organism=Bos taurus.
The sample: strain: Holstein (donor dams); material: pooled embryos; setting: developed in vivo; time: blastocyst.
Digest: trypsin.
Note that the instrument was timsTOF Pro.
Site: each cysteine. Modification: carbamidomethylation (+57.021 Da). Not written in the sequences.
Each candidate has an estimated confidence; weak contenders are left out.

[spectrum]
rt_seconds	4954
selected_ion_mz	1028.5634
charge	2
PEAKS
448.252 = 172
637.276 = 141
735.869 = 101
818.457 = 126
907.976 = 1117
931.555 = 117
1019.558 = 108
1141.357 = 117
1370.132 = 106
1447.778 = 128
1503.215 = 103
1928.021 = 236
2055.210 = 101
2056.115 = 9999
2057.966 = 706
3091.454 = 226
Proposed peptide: KLPGDVTEGEVISLGLPFGK - toss-up, 60%
Matched peaks:
y18²⁺: 907.98
y19: 1928.02
y4: 448.25
y9: 931.56
prec-H2O²⁺: 1019.56